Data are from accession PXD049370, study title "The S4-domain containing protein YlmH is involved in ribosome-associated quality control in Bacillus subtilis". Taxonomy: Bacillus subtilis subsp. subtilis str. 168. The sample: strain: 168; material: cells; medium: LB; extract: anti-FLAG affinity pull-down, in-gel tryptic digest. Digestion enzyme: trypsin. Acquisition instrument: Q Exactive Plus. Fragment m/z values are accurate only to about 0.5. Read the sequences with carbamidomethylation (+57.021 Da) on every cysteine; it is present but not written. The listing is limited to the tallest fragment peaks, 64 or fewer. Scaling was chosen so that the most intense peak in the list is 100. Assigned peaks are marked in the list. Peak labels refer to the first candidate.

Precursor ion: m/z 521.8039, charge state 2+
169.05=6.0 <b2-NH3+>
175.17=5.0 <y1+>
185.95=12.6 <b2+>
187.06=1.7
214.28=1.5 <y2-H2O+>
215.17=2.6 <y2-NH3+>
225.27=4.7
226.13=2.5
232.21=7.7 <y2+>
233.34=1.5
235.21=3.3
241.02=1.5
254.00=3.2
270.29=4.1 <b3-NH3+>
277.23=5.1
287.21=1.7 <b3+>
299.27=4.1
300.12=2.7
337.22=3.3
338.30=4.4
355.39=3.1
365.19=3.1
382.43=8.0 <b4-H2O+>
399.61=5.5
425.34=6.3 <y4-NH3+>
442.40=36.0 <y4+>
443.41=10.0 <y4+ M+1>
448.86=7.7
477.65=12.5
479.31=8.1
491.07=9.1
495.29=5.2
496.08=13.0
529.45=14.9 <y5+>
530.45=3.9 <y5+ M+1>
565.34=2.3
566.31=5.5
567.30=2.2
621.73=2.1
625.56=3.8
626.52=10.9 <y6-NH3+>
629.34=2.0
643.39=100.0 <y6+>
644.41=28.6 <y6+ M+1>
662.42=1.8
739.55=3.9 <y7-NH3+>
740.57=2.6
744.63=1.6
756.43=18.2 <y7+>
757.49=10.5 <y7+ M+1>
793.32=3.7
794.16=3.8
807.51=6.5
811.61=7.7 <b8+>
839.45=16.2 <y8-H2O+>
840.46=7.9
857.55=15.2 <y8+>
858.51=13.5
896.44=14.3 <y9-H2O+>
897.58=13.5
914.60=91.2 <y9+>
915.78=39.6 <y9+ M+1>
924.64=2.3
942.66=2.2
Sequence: KGTINSPIGR (99%)
Mods: none; Intensity explained: 72%; Backbone bonds with an ion: 8 of 9; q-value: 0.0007; Protein match: Uncharacterized RNA pseudouridine synthase YhcT (yhcT, P54604); Residues: 182-191; Residues whose order the peaks leave open: P7-I8